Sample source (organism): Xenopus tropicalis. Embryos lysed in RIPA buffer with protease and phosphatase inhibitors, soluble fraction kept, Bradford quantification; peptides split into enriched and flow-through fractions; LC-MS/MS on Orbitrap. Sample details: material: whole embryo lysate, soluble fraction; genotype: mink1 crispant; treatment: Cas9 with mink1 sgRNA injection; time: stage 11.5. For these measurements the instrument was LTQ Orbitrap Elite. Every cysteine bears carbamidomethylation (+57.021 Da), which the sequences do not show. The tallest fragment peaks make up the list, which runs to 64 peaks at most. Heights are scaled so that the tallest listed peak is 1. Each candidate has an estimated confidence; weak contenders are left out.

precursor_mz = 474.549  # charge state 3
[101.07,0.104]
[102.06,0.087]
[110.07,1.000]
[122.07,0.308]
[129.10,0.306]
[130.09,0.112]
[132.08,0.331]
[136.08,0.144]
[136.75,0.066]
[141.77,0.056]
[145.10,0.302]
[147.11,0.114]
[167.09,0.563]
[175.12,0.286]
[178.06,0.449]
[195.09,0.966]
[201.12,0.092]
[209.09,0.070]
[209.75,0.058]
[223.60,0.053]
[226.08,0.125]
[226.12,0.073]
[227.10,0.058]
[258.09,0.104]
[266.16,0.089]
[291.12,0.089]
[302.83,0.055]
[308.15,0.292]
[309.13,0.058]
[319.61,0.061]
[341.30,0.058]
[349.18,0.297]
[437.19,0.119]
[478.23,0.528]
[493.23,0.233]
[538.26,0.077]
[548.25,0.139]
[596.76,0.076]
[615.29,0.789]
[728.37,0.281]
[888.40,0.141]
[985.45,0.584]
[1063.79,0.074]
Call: GHNQPCIHESSR
Match confidence: 0.99
Molecular formula: C56H88N22O20S
Share of listed intensity explained: 68%
Backbone bonds with an ion: 9 of 11
Precursor neutral mass: 1420.625 Da
Order taken from the database: G1-H2
Annotation: immonium Q = 101.07 | immonium E = 102.06 | immonium H = 110.07 | a2 = 167.09 | y1 = 175.12 | b2 = 195.09 | internal-QP = 226.12 | internal-PC = 258.09 | b3-H2O = 291.12 | y5^2 = 308.15 | b3 = 309.13 | y3 = 349.18 | b4 = 437.19 | y4 = 478.23 | y8^2 = 493.23 | y9-H2O^2 = 548.25 | y5 = 615.29 | y6 = 728.37 | y7 = 888.40 | y8 = 985.45